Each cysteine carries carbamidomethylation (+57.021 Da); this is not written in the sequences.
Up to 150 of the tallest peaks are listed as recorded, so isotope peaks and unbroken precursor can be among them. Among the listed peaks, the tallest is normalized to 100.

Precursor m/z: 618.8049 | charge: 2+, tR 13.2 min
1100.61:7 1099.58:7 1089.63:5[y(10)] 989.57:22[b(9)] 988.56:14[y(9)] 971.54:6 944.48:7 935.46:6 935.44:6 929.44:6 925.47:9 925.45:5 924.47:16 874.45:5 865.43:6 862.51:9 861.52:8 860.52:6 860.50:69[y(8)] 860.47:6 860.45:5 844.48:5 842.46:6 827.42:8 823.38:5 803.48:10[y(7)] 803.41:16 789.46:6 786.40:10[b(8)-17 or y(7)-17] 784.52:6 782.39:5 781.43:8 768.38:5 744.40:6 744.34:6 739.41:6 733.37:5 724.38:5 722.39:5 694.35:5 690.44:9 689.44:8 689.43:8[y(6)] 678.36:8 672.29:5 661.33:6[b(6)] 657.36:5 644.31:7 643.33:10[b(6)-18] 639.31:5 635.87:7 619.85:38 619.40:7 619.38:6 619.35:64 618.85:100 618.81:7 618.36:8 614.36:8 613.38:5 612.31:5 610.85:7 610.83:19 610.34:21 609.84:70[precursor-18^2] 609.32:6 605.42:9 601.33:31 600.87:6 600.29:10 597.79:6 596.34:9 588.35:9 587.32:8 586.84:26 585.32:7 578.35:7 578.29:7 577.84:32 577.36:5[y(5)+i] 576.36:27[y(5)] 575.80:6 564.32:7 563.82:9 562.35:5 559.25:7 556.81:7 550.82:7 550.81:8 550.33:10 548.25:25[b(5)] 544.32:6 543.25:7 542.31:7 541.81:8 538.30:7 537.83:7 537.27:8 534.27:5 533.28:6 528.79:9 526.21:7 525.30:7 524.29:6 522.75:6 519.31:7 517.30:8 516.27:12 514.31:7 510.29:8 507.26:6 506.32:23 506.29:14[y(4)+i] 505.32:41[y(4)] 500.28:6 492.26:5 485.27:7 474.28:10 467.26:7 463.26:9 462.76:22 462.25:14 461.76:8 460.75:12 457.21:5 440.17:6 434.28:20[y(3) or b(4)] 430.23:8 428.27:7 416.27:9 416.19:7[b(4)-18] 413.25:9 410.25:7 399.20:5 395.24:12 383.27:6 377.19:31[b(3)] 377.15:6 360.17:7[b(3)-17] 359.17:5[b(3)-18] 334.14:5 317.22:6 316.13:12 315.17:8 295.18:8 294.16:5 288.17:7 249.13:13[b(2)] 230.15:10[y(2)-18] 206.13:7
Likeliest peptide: M[Oxidation]TQGNLAAWTK (confident, 99%)
Mods: oxidation on M1
Elemental formula: C53H85N15O17S
Calculated mass: 1235.5969 Da
Precursor mass error: -1.3 ppm
Share of listed intensity explained: 26%
Protein: Dihydrolipoyllysine-residue acetyltransferase component of pyruvate dehydrogenase complex, mitochondrial (LAT1, P12695)
Location: 46-56
Organism: Saccharomyces cerevisiae

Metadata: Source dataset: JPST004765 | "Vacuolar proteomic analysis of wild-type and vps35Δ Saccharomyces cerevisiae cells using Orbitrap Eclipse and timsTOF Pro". Species: Saccharomyces cerevisiae. The sample: strain: BY4741; material: isolated vacuoles; genotype: wild type; time: stationary phase. Protein cleavage by trypsin. Fragment m/z values are accurate only to about 0.5.